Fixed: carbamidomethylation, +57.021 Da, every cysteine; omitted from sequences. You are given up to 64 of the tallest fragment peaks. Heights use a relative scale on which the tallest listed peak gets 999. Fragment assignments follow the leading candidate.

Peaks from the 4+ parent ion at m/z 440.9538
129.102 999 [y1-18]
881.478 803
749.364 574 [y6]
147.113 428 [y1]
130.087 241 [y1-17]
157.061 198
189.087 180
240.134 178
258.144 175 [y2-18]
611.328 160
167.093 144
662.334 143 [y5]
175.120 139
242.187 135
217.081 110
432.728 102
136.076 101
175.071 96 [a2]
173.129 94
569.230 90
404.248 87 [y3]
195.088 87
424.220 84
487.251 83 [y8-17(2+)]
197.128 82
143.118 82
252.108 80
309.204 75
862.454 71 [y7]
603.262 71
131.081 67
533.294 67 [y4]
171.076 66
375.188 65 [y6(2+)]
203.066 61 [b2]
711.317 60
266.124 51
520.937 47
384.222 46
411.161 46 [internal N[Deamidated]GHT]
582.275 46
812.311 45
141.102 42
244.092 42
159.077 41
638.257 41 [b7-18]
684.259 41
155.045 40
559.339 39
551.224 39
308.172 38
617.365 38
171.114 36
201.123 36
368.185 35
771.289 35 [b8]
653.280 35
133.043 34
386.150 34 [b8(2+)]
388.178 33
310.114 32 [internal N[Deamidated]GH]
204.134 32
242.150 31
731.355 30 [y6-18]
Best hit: SN[Deamidated]GHTSADQLSEEKEK
P(correct): 95%
Elemental formula: C70H113N21O32 | Theoretical neutral mass: 1759.7861 Da | Bonds covered: 8 of 15 | Observed mass: 1759.786 Da | Residues the ladder does not order: S1-N2, G3-D8, K14-E15

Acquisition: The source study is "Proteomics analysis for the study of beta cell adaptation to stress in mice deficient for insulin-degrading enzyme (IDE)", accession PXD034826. In terms of species, the sample is from Mus musculus. The sample: strain: NOD; material: pancreatic islets. Cleavage enzyme: trypsin. Measurements were performed with timsTOF as the instrument. Processing: isotope clusters collapsed and converted to charge 1; other peaks left as measured.